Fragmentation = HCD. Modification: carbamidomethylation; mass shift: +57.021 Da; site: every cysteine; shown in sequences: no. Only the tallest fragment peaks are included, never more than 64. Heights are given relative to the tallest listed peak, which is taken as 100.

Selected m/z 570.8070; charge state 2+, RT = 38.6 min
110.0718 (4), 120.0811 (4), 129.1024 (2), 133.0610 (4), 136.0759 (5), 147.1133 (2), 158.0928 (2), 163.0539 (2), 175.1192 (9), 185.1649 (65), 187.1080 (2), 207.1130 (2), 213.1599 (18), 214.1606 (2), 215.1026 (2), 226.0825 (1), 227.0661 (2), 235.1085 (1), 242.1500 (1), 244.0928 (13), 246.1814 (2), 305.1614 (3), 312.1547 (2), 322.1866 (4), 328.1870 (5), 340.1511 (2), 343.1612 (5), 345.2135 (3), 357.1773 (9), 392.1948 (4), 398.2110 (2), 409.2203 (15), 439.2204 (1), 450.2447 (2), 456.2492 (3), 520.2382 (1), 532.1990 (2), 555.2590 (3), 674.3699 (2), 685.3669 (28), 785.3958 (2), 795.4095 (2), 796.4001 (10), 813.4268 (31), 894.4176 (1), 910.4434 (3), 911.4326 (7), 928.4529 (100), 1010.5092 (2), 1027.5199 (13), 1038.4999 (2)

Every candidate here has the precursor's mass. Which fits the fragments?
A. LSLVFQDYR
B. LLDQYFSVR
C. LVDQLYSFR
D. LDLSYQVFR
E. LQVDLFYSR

Which one? C, LVDQLYSFR. b and y ions matched to peaks: 2 for A, 2 for B, 10 for C, 3 for D and 5 for E.

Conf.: 99%
Ion assignments: 120.0811 [immonium F], 136.0759 [immonium Y], 158.0928 [y1-NH3], 175.1192 [y1], 185.1649 [a2], 187.1080 [int VD-CO], 207.1130 [int SF-CO], 213.1599 [b2], 214.1606 [b2 isotope], 215.1026 [int VD], 235.1085 [int SF], 242.1500 [int QL], 244.0928 [int DQ], 305.1614 [y2-NH3], 322.1866 [y2], 328.1870 [b3], 343.1612 [int VDQ], 357.1773 [int DQL], 392.1948 [y3-NH3], 398.2110 [y6-H2O²⁺], 409.2203 [y3], 439.2204 [b4-NH3], 456.2492 [b4], 520.2382 [int DQLY], 555.2590 [y4-NH3], 685.3669 [y5], 795.4095 [y6-H2O], 796.4001 [y6-NH3], 813.4268 [y6], 910.4434 [y7-H2O], 911.4326 [y7-NH3], 928.4529 [y7], 1027.5199 [y8]